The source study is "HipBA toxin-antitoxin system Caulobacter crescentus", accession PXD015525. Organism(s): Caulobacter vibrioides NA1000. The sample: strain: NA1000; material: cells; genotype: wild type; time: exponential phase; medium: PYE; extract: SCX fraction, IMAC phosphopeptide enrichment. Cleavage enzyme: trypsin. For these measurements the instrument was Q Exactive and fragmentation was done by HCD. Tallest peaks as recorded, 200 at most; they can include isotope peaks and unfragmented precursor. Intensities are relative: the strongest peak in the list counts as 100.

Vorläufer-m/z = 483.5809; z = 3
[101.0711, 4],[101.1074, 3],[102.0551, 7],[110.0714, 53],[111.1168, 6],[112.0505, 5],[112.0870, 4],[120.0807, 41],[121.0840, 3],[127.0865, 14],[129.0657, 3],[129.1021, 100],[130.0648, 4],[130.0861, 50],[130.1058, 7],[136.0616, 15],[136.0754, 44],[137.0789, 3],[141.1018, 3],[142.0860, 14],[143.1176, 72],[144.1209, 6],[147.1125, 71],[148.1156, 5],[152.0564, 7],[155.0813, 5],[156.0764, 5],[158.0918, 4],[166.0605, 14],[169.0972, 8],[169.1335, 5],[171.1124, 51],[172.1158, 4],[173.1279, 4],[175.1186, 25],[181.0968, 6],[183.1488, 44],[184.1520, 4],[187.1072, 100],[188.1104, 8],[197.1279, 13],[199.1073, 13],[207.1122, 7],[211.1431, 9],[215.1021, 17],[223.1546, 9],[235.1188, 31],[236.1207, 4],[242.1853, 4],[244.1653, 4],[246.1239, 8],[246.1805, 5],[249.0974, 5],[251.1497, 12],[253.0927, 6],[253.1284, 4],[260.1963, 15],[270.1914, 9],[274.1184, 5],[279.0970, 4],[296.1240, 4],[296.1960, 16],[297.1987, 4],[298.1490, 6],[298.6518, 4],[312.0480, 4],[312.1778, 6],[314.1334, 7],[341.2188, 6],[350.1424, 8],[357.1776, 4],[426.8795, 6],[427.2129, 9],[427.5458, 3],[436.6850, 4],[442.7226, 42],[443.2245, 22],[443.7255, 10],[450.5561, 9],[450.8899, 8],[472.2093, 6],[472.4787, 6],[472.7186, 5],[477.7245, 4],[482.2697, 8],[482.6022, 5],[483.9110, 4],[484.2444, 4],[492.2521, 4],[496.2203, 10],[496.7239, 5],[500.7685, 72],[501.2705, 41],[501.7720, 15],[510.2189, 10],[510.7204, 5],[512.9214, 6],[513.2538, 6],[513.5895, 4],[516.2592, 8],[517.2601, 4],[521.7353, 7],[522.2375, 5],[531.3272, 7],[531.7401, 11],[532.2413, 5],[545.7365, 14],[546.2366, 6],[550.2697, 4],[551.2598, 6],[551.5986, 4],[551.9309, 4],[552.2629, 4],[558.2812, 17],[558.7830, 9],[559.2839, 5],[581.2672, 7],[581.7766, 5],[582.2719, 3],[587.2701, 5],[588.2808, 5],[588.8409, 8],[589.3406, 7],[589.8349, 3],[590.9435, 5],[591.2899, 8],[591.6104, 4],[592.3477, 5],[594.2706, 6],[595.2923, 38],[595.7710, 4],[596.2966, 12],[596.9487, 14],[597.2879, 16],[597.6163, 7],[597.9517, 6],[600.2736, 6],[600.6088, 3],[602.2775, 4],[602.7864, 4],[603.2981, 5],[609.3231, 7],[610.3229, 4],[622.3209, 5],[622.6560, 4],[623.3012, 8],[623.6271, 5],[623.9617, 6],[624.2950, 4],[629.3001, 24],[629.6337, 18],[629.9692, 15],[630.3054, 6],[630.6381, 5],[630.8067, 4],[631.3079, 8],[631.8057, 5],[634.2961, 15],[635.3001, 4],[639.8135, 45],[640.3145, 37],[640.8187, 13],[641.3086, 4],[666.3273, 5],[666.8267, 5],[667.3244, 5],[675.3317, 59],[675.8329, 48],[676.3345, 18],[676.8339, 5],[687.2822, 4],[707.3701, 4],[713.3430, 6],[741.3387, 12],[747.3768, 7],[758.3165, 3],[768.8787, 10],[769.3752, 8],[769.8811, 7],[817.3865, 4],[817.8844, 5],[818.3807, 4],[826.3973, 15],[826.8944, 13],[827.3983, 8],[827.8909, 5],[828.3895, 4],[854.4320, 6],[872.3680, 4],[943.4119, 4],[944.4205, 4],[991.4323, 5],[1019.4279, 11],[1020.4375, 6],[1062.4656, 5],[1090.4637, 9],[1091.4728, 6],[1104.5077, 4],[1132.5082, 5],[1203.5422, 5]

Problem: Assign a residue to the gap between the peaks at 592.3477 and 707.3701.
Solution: The separation is 115.0224, consistent with aspartate (D) at residue mass 115.0269.

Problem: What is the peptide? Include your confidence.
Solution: VAYDHRDAGGFIK
Estimated confidence: confident

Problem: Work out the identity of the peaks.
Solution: 101.1074 -> Imm-K; 110.0714 -> Imm-H; 112.0870 -> Imm-R-17; 120.0807 -> Imm-F; 121.0840 -> Imm-F iso1; 129.1021 -> y1-18; 130.0861 -> y1-17; 130.1058 -> y1-18 iso1; 136.0754 -> Imm-Y; 137.0789 -> Imm-Y iso1; 143.1176 -> a2; 144.1209 -> a2 iso1; 147.1125 -> y1; 148.1156 -> y1 iso1; 171.1124 -> b2; 172.1158 -> b2 iso1; 242.1853 -> y2-18; 260.1963 -> y2; 426.8795 -> y11^3+; 427.2129 -> y11^3+ iso1; 427.5458 -> y11^3+ iso2; 450.5561 -> y12^3+; 450.8899 -> y12^3+ iso1; 492.2521 -> y9-17^2+; 500.7685 -> y9^2+; 501.2705 -> y9^2+ iso1; 501.7720 -> y9^2+ iso2; 521.7353 -> b10^2+; 522.2375 -> b10^2+ iso1; 558.2812 -> y10^2+; 558.7830 -> y10^2+ iso1; 559.2839 -> y10^2+ iso2; 592.3477 -> y6; 639.8135 -> y11^2+; 640.3145 -> y11^2+ iso1; 640.8187 -> y11^2+ iso2; 666.3273 -> y12-18^2+; 666.8267 -> y12-18^2+ iso1; 667.3244 -> y12-18^2+ iso2; 675.3317 -> y12^2+; 675.8329 -> y12^2+ iso1; 676.3345 -> y12^2+ iso2; 676.8339 -> y12^2+ iso3; 707.3701 -> y7